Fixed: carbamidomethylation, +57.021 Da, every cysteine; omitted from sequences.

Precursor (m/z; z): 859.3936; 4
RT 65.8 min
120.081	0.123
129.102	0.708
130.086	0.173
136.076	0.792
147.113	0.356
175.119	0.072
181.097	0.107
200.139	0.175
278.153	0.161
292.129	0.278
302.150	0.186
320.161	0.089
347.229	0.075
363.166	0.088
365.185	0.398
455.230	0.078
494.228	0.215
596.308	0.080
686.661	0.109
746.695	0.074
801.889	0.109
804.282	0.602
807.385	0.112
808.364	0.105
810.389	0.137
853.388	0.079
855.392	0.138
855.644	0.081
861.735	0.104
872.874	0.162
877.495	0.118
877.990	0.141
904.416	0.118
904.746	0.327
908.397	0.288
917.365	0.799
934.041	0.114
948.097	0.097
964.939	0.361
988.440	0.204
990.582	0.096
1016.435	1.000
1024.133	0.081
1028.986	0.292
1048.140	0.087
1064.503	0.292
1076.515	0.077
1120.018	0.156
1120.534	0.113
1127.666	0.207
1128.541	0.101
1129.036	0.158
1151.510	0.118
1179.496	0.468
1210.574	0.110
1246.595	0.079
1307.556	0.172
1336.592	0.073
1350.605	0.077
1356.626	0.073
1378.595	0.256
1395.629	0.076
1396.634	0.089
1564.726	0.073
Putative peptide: [Acetyl]-MDDREDLVYQAKLAEQAERYDEMVESMK (0.99)
PTMs: acetylation on the N-terminus; Molecular formula: C144H228N38O53S3; Intensity explained: 76%; From protein: 14-3-3 protein epsilon (YWHAE, P62258); Protein's organism: Homo sapiens; Stretches of unproven order: M1-D6, Q16-E22
Identified fragments:
129.102  y1-H2O
130.086  y1-NH3
136.076  imm(Y)
147.113  y1
200.139  internal AK
278.153  y2
292.129  internal YQ
363.166  internal YQA
365.185  y3
494.228  y4
804.282  b6
808.364  y13 2+
810.389  b13 2+
872.874  y14 2+
904.416  b22 3+
904.746  b22 3+ isotope
908.397  y15 2+
917.365  b7
948.097  b23 3+
964.939  y16 2+
988.440  a8
1016.435  b8
1024.133  b25 3+
1028.986  y17 2+
1064.503  y18 2+
1120.018  y19-NH3 2+
1128.541  y19 2+
1129.036  y19 2+ isotope
1151.510  a9
1179.496  b9
1307.556  b10
1350.605  a11
1378.595  b11
1564.726  y26-H2O 2+

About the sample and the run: Derived from Homo sapiens. Sample conditions: clinical group: histologically normal; time: fetal; material: ovary; extract: basic reversed-phase peptide fractionation; method: basic reversed-phase fractionation, LTQ Orbitrap Elite; fraction: 05. The enzyme used for digestion was trypsin. The fragmentation method was HCD.